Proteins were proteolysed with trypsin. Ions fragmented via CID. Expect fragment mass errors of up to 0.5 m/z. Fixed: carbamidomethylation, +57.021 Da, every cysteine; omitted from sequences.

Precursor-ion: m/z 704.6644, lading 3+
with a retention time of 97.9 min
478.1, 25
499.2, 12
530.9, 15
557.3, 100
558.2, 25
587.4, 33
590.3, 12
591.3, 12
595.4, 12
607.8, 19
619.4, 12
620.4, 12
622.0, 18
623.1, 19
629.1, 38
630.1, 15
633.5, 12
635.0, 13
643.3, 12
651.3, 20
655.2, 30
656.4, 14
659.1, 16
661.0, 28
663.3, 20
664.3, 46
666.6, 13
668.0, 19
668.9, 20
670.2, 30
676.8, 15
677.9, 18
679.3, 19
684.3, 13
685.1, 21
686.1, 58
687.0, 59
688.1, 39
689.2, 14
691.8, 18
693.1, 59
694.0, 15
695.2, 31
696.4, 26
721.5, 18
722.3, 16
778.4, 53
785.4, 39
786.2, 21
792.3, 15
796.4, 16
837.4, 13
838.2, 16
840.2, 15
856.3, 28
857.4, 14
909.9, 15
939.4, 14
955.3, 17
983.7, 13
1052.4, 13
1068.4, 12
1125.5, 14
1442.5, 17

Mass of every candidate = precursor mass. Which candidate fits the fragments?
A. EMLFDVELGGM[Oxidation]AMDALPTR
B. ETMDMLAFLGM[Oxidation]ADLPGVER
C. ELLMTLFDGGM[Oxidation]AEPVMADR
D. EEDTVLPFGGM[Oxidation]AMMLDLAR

Choice B, ETMDMLAFLGM[Oxidation]ADLPGVER. Count the b and y ions that match: 3 for A, 14 for B, 2 for C and 3 for D.

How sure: 99%
Assignments: 530.9 (y10^2+), 557.3 (y5), 558.2 (y5 13C), 587.4 (y11^2+), 629.1 (b11^2+), 655.2 (b12-H2O^2+), 661.0 (y12^2+), 664.3 (b12^2+), 670.2 (y6), 696.4 (y13^2+), 778.4 (b14^2+), 785.4 (y7), 786.2 (y7 13C), 792.3 (b7), 856.3 (y8), 857.4 (y8 13C), 939.4 (b8), 1052.4 (b9), 1442.5 (b13)